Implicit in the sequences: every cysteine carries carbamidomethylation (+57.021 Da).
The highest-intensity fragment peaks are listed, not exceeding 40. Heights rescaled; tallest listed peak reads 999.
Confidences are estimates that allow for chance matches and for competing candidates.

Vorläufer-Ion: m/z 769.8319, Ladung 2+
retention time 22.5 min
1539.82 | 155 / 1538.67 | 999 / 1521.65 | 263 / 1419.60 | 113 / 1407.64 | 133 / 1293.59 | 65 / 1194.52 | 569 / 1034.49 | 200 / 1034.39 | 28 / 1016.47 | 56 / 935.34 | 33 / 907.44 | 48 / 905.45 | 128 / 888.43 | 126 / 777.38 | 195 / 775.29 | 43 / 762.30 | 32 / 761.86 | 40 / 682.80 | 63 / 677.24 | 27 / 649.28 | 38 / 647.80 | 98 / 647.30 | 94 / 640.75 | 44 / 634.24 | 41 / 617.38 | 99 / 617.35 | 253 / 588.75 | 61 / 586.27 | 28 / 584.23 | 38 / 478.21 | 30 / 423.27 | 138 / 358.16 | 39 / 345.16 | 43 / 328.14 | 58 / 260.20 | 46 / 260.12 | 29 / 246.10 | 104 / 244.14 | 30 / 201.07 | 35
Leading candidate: MNVCEQCGHYLK, very high
Modified residues: only the fixed ones; Chemical formula: C63H99N19O20S3; Share of listed intensity explained: 67%; Taxon: Arabidopsis thaliana
Fragment annotation:
260.20: y2
423.27: y3
617.35: y5
777.38: y6
1034.49: y8
1194.52: y9
1293.59: y10
647.30: y10++
1407.64: y11
246.10: b2
345.16: b3
634.24: b5
762.30: b6
588.75: y9-H2O++
1538.67: prec
358.16: int GHY
647.80: y10++ 13C

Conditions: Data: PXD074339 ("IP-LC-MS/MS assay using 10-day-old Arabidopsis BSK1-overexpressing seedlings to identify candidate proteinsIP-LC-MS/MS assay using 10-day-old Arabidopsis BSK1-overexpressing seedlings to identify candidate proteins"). Biological source: Arabidopsis thaliana. Recorded for this sample: material: seedlings; time: 10 days; extract: anti-GFP immunoprecipitation. Proteins were digested with trypsin. Acquired on timsTOF Pro with CID.